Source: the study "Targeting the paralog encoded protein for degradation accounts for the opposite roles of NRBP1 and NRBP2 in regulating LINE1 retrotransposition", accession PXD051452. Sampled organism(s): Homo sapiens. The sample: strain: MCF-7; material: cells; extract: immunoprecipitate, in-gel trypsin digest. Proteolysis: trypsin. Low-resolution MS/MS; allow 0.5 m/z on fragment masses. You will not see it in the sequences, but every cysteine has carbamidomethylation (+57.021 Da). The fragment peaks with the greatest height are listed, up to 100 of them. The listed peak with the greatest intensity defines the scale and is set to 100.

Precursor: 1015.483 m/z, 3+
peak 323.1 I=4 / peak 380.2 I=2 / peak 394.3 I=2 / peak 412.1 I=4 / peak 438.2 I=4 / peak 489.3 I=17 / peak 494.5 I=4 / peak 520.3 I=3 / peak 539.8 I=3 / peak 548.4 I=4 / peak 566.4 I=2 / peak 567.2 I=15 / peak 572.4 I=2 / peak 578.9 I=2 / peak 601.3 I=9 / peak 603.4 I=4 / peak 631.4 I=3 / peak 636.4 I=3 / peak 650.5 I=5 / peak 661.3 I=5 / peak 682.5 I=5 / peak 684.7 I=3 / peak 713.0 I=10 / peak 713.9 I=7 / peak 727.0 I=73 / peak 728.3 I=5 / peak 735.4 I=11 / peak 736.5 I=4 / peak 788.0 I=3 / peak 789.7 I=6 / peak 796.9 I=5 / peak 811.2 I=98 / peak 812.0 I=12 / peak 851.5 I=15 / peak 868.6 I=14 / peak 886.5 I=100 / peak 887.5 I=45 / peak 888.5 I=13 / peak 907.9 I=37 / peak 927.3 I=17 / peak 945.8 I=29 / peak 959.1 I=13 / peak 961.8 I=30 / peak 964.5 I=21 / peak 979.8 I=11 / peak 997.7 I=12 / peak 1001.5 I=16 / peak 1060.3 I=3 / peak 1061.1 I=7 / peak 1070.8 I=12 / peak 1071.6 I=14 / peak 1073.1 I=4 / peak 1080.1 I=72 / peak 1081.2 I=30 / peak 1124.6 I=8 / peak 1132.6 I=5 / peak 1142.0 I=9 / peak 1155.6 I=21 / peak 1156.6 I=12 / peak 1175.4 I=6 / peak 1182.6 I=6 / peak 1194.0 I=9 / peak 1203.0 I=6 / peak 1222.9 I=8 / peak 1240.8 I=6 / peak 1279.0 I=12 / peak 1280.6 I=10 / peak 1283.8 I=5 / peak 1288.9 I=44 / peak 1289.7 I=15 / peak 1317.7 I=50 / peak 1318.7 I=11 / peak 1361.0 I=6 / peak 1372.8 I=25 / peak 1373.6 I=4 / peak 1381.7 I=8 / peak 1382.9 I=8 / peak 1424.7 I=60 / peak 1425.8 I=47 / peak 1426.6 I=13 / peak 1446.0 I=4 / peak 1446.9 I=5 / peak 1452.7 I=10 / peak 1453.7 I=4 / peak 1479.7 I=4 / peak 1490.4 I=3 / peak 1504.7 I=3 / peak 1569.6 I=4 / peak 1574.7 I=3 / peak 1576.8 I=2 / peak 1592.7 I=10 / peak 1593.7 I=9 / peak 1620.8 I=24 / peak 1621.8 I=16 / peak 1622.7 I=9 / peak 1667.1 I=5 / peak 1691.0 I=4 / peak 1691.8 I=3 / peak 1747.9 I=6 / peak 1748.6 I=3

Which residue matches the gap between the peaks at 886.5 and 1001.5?
The gap is 115.0, which matches aspartate (D), residue mass 115.0.

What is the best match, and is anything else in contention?
GPGAEGPPLELHPGDPAPGPAEDPKGDGEAGR, near certain

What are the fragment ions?
412.1 is b5, 489.3 is y5, 566.4 is b7, 601.3 is y12^2, 661.3 is y7, 713.0 is b15^2, 727.0 is y15^2, 796.9 is b17^2, 811.2 is y17^2, 868.6 is y18^2, 886.5 is y9, 887.5 is y9 iso1, 945.8 is y20^2, 964.5 is y30^3, 1001.5 is y10, 1080.1 is b23^2, 1155.6 is b12, 1156.6 is b12 iso1, 1182.6 is y24-H2O^2, 1279.0 is b27^2, 1280.6 is y13-H2O, 1288.9 is y26^2, 1372.8 is y28-H2O^2, 1381.7 is y28^2, 1424.7 is b15, 1425.8 is b15 iso1, 1452.7 is y15, 1453.7 is y15 iso1, 1592.7 is b17, 1593.7 is b17 iso1, 1620.8 is y17, 1621.8 is y17 iso1

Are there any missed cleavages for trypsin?
1, namely after K25.